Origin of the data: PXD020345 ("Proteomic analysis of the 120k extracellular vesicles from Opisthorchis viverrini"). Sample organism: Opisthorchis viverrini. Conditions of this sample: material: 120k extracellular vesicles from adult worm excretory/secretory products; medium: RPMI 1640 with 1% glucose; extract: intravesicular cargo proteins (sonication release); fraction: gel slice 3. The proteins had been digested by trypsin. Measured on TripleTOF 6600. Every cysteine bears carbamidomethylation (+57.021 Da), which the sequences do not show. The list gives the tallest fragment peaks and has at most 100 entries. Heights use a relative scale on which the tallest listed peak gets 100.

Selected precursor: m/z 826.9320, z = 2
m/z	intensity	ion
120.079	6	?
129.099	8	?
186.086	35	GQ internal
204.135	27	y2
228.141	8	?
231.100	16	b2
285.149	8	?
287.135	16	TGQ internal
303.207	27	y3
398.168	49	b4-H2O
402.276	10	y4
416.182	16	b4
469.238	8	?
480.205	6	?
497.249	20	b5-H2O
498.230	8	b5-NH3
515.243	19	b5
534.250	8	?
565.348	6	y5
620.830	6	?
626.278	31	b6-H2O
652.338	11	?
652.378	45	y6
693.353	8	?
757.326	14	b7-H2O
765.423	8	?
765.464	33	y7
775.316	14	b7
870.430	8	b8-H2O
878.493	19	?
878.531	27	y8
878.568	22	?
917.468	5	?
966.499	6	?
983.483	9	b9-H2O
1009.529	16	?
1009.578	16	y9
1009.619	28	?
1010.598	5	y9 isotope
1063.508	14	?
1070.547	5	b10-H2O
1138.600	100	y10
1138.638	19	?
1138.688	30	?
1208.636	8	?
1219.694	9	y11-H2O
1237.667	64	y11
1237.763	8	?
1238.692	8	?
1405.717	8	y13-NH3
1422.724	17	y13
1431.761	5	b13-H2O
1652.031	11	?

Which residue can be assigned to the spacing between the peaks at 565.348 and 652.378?
The gap is 87.030, which matches serine (S), residue mass 87.032.

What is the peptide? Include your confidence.
- ETGQVEMLISYVVGK - 0.99

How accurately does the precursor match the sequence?
+0.2 ppm, based on a calculated m/z of 826.9318.

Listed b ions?
b2, b4, b5 and b7.

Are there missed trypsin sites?
Missed cleavages: none.